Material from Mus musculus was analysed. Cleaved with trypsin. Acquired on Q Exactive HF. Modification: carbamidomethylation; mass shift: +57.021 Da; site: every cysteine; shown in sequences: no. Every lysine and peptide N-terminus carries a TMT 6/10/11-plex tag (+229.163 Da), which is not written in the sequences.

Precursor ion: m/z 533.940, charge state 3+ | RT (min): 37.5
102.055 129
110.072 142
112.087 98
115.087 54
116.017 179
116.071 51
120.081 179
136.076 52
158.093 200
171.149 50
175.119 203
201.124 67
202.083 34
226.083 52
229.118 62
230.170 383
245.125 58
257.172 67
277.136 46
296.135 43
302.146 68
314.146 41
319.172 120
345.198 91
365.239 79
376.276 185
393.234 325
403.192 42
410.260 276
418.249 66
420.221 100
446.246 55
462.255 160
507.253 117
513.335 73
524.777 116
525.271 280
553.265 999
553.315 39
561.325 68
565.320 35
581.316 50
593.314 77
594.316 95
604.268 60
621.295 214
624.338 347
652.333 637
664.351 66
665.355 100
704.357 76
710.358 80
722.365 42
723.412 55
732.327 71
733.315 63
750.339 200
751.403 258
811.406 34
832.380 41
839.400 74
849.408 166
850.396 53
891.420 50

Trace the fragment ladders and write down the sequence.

Precursor m/z 533.940, charge 3+, neutral mass 1598.798 Da.

The y series goes from the C-terminus, and its starting value is water plus a proton (19.018):
y1 175.119: +156.101 = R
y3 319.172: +144.053 = possibly G + S
y4 420.221: +101.049 = T
y5 507.253: +87.032 = S
y6 621.295: +114.042 = N
y7 750.339: +129.044 = E
y8 849.408: +99.069 = V
Delta mass, final y ion to intact peptide (MH+): 750.40 = an unassigned stretch

The b series is read from the N-terminus and starts from a proton (1.007):
b1 393.234: +392.227 = Y with the terminal +229.16
b2 553.265: +160.031 = C(+57.02)
b3 652.333: +99.068 = V
b4 751.403: +99.070 = V

These steps get as far as YCVVVENST[144.053]R, leaving the gaps open.

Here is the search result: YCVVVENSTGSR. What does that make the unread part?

GS accounts for the 144.053 gap (calc. 144.053).
The peptide's calculated mass is 1598.793 Da.

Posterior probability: 99%
Marked peaks:
102.06: E immonium
112.09: R-NH3 immonium
136.08: Y immonium
158.09: y1-NH3
175.12: y1
201.12: internal VE-CO
202.08: internal NS
229.12: internal VE
230.17: cleaved tag
245.13: y2-NH3
302.15: y3-NH3
319.17: y3
365.24: a1
393.23: b1
403.19: y4-NH3
420.22: y4
507.25: y5
525.27: a2
553.27: b2
604.27: y6-NH3
621.30: y6
624.34: a3
652.33: b3
723.41: a4
732.33: y7-H2O
733.32: y7-NH3
750.34: y7
751.40: b4
832.38: y8-NH3
849.41: y8